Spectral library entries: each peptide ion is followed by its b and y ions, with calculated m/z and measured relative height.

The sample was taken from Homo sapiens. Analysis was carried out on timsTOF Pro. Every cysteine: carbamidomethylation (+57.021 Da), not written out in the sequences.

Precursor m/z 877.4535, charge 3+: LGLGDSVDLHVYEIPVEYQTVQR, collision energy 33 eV
[402.2459] 42.2 [y3]
[456.2453] 61.5 [b5]
[503.2936] 88.1 [y4]
[560.2933] 100.0 [y9++]
[631.3522] 60.7 [y5]
[635.3273] 68.2 [b12++]
[642.3457] 65.2 [b7]
[699.8486] 63.7 [b13++]
[756.3907] 29.6 [b14++]
[757.3727] 62.2 [b8]
[794.4155] 17.8 [y6]
[804.9171] 65.9 [b15++]
[995.0074] 41.5 [y16++]
[1022.5266] 25.2 [y8]
[1044.5416] 85.9 [y17++]
[1115.0574] 65.2 [b20++]
[1119.5793] 65.2 [y9]
[1145.5712] 68.2 [y19++]
[1174.0819] 48.1 [y20++]

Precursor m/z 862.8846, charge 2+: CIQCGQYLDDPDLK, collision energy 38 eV
[260.1969] 37.6 [y2]
[274.1220] 42.9 [b2]
[375.2238] 61.8 [y3]
[402.1806] 81.9 [b3]
[472.2766] 100.0 [y4]
[562.2112] 63.1 [b4]
[587.3035] 70.5 [y5]
[619.2327] 40.9 [b5]
[702.3304] 75.1 [y6]
[747.2913] 62.4 [b6]
[815.4146] 24.8 [y7]
[910.3546] 58.4 [b7]
[978.4778] 42.3 [y8]
[1023.4387] 49.0 [b8]
[1138.4656] 67.8 [b9]
[1163.5579] 42.3 [y10]
[1253.4926] 55.0 [b10]
[1323.5885] 14.1 [y11]
[1451.6471] 36.9 [y12]

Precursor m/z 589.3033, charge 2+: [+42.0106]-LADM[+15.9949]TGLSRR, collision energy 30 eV
[227.1390] 92.4 [b2]
[342.1660] 29.2 [b3]
[590.2490] 45.8 [b5]
[836.4407] 100.0 [y7]
[951.4677] 35.9 [y8]
[1003.4877] 22.9 [b9]

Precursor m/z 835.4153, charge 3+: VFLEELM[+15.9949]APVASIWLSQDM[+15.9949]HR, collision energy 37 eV
[247.1441] 75.4 [b2]
[360.2282] 31.4 [b3]
[459.2133] 42.0 [y3]
[489.2708] 43.2 [b4]
[544.7507] 28.0 [y8++]
[574.2402] 38.6 [y4]
[601.2928] 35.2 [y9++]
[618.3134] 37.5 [b5]
[680.3273] 27.3 [y11++]
[731.3974] 31.4 [b6]
[778.3879] 38.6 [y13++]
[789.3308] 100.0 [y6]
[813.9065] 93.6 [y14++]
[878.4328] 21.6 [b7]
[887.4242] 31.8 [y15++]
[902.4149] 21.6 [y7]
[943.9662] 79.5 [y16++]
[949.4699] 20.8 [b8]
[1008.4875] 33.7 [y17++]
[1073.0088] 43.6 [y18++]
[1088.4941] 31.1 [y8]
[1129.5508] 22.7 [y19++]
[1359.6473] 22.4 [y11]

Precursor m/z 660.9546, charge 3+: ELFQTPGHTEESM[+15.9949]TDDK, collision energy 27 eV
[243.1339] 62.6 [b2]
[390.2024] 83.7 [b3]
[518.2609] 69.9 [b4]
[604.7404] 100.0 [y10++]
[681.7775] 95.1 [y12++]
[712.2818] 57.7 [y6]
[732.3014] 65.0 [y13++]
[752.3246] 52.1 [b13++]
[796.3307] 56.9 [y14++]
[841.3244] 96.7 [y7]
[869.8649] 68.3 [y15++]
[926.4069] 79.7 [y16++]
[1071.4147] 56.9 [y9]

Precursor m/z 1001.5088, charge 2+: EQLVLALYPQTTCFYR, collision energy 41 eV
[258.1085] 71.7 [b2]
[371.1925] 87.0 [b3]
[470.2609] 37.0 [b4]
[583.3450] 27.5 [b5]
[645.2814] 57.2 [y4]
[654.3821] 100.0 [b6]
[746.3290] 42.0 [y5]
[767.4662] 34.8 [b7]
[847.3767] 52.2 [y6]
[930.5295] 77.5 [b8]
[1072.4880] 78.3 [y8]
[1235.5514] 6.5 [y9]
[1348.6355] 21.0 [y10]
[1419.6726] 45.7 [y11]

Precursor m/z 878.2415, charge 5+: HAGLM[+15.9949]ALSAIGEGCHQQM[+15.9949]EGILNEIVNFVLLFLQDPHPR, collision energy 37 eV
[263.6258] 90.9 [b5++]
[299.1443] 62.8 [b6++]
[399.2024] 100.0 [b8++]
[431.7301] 69.5 [y7++]
[491.2629] 57.9 [b10++]
[505.2643] 69.5 [y8++]
[506.2834] 43.9 [y4]
[519.7737] 45.1 [b11++]
[526.2442] 53.7 [b5]
[597.2814] 39.6 [b6]
[621.3104] 62.2 [y5]
[667.8826] 41.5 [y11++]
[749.3689] 39.0 [y6]
[761.3505] 69.5 [b15++]
[797.3975] 49.4 [b8]
[798.4383] 49.4 [y13++]
[847.9725] 57.3 [y14++]
[862.4530] 26.2 [y7]
[868.4346] 66.5 [b9]
[904.5145] 47.6 [y15++]
[962.9268] 72.6 [b18++]
[969.0358] 54.2 [y16++]
[981.5186] 39.6 [b10]
[1009.5214] 18.3 [y8]
[1027.4481] 46.3 [b19++]
[1055.9587] 44.5 [b20++]
[1082.5994] 34.8 [y18++]
[1112.5009] 52.4 [b21++]
[1169.0428] 65.9 [b22++]
[1235.6896] 49.4 [y10]
[1521.6937] 35.4 [b15]